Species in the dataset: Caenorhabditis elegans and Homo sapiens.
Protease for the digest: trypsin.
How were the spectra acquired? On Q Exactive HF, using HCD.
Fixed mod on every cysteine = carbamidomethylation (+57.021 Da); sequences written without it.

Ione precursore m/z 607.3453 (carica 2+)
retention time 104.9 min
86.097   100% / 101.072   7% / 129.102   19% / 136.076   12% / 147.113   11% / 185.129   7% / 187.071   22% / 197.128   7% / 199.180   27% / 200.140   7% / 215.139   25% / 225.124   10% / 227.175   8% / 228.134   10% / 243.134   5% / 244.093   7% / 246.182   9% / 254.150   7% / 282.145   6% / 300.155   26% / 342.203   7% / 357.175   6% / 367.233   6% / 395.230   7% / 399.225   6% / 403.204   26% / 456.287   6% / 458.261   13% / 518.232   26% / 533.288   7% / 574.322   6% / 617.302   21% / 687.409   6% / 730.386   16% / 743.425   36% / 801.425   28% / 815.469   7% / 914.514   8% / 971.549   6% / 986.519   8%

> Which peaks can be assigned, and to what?
86.097: L/I immonium | 101.072: Q immonium | 129.102: y1-H2O | 147.113: y1 | 200.140: y2-H2O | 215.139: a2 | 225.124: b2-H2O | 243.134: b2 | 282.145: b3-H2O | 300.155: b3 | 357.175: int LNE | 399.225: b4 | 574.322: y5 | 687.409: y6 | 815.469: y7 | 971.549: y9

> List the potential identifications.
ELGVQLNELAK [99%]